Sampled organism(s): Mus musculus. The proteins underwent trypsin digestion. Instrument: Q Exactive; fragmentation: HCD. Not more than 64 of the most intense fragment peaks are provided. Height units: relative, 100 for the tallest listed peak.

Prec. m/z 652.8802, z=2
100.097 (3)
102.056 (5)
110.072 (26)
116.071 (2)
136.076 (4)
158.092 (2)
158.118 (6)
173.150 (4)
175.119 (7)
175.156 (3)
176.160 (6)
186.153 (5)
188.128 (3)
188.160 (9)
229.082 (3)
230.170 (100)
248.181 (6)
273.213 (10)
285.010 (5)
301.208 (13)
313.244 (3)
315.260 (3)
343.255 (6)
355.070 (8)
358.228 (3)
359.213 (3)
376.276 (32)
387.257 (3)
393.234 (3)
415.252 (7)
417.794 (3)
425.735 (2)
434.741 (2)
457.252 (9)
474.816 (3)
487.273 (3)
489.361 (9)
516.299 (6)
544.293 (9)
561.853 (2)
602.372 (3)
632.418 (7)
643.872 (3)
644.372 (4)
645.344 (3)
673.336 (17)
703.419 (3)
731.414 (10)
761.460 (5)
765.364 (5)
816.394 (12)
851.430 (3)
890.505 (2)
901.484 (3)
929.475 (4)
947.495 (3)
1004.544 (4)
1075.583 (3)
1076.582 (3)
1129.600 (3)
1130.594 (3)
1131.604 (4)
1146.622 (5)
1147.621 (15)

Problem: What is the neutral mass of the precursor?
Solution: Taking the proton mass 1.00728 off the m/z and then multiplying by 2 gives 1303.746 Da.

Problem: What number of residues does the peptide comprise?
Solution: 7 amino acid residues.

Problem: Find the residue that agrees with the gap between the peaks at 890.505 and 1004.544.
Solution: That is a gap of 114.039, so it matches asparagine (N) (residue mass 114.043).

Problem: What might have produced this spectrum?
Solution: [TMT6plex]-ANEEE[Methyl]LK[TMT6plex], probability 90%

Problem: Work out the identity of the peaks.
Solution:
m/z 102.056: imm. E
m/z 230.170: intact tag
m/z 273.213: a1
m/z 301.208: b1
m/z 376.276: y1
m/z 387.257: a2
m/z 415.252: b2
m/z 489.361: y2
m/z 516.299: a3
m/z 544.293: b3
m/z 632.418: y3
m/z 643.872: p-H2O++
m/z 645.344: a4
m/z 673.336: b4
m/z 761.460: y4
m/z 816.394: b5
m/z 890.505: y5
m/z 901.484: a6
m/z 929.475: b6
m/z 1004.544: y6

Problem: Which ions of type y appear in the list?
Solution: y1, y2, y3, y4, y5 and y6.

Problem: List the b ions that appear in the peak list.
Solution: b1, b2, b3, b4, b5 and b6.

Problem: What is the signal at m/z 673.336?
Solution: That peak, m/z 673.336, is b4: the first 4 residues (ANEE), charge 1+.

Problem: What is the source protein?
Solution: 26S proteasome non-ATPase regulatory subunit 6 (Psmd6, Q99JI4), residues 76 to 82.